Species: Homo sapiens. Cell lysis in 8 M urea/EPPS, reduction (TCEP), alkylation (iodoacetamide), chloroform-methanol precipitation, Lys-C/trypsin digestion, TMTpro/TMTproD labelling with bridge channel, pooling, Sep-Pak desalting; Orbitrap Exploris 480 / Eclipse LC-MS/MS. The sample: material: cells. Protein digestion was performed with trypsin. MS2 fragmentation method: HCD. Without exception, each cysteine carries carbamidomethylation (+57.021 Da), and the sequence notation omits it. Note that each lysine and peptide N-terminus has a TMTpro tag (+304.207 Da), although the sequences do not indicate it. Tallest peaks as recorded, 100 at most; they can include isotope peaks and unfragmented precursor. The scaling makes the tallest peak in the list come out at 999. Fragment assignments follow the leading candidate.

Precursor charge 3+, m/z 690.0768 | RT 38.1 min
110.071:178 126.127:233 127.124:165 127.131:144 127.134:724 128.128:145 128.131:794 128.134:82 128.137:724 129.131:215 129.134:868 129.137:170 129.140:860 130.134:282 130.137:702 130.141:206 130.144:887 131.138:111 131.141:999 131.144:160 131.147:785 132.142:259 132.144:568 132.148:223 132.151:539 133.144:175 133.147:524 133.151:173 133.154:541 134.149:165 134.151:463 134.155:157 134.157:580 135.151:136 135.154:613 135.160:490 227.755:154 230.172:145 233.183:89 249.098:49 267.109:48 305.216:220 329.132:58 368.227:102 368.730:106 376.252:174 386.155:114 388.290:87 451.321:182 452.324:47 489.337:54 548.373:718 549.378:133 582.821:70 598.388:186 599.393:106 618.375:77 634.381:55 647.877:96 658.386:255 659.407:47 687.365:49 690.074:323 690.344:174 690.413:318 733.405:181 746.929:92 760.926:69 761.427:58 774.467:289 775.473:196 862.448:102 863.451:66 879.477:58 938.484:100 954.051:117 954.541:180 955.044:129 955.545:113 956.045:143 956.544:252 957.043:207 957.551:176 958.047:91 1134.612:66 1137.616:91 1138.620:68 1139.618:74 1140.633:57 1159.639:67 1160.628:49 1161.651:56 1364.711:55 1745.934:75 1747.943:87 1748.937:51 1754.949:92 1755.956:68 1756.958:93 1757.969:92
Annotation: 451.32 = y1 +K; 548.37 = y2 +P; 774.47 = y4 +PE; 376.25 = b1 +A; 489.34 = b2 +L; 618.38 = b3 +E; 733.41 = b4 +D; 862.45 = b5 +E; 647.88 = b6++ +K; 760.93 = b8++ +PE; 659.41 = y3-H2O; 690.07 = p+++; 305.22 = intact tag; 126.13 = tag reporter; 127.12 = tag reporter; 127.13 = tag reporter; 127.13 = tag reporter; 128.13 = tag reporter; 128.13 = tag reporter; 128.13 = tag reporter; 128.14 = tag reporter; 129.13 = tag reporter; 129.13 = tag reporter; 129.14 = tag reporter; 129.14 = tag reporter; 130.13 = tag reporter; 130.14 = tag reporter; 130.14 = tag reporter; 130.14 = tag reporter; 131.14 = tag reporter; 131.14 = tag reporter; 131.14 = tag reporter; 131.15 = tag reporter; 132.14 = tag reporter; 132.14 = tag reporter; 132.15 = tag reporter; 132.15 = tag reporter; 133.14 = tag reporter; 133.15 = tag reporter; 133.15 = tag reporter; 133.15 = tag reporter; 134.15 = tag reporter; 134.15 = tag reporter; 134.16 = tag reporter; 134.16 = tag reporter; 135.15 = tag reporter; 135.15 = tag reporter; 135.16 = tag reporter; 452.32 = y1 isotope; 549.38 = y2 isotope; 690.41 = p+++ isotope; 761.43 = b8++ isotope; 775.47 = y4 isotope; 863.45 = b5 isotope
Assignment: ALEDEKPEPK
Conf.: 99%
Alternatives: none
Modifications: only the fixed ones | Monoisotopic mass: 2067.2034 Da | Precursor error: +2.5 ppm | Backbone bonds with an ion: 8 of 9 | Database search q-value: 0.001 | Protein match: Centrosomal protein of 78 kDa (CEP78, Q5JTW2) | Residues: 579-588 | Organism: Homo sapiens | Measured neutral mass: 2067.209 Da | Stretches of unproven order: P7-E8